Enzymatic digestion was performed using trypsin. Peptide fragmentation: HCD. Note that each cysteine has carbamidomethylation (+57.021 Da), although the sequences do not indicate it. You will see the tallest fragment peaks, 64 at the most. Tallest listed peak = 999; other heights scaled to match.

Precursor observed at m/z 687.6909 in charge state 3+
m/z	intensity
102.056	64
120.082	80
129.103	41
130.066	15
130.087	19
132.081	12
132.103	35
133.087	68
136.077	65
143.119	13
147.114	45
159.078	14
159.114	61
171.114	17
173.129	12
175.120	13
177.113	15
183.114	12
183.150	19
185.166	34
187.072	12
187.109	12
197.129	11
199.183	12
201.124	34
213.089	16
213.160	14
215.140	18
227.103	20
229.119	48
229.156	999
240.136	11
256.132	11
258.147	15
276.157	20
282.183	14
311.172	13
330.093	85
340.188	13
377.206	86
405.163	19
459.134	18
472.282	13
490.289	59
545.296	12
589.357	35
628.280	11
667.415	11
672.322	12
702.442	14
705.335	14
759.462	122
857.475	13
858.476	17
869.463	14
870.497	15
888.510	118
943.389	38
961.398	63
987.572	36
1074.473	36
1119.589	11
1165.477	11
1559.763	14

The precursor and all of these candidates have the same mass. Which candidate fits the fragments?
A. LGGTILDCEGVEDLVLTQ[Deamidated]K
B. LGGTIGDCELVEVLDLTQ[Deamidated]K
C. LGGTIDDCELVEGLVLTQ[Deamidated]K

LGGTIDDCELVEGLVLTQ[Deamidated]K, labeled C.

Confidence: high, 99%
Peak identities: 102.06 (E immonium), 129.10 (y1-H2O), 130.07 (y2-NH3²⁺), 130.09 (y1-NH3), 143.12 (a2), 147.11 (y1), 171.11 (b2), 258.15 (y2-H2O), 276.16 (y2), 311.17 (b4-H2O), 377.21 (y3), 472.28 (y4-H2O), 490.29 (y4), 589.36 (y5), 672.32 (b7), 702.44 (y6), 759.46 (y7), 870.50 (y8-H2O), 888.51 (y8), 943.39 (b9-H2O), 961.40 (b9), 987.57 (y9), 1074.47 (b10)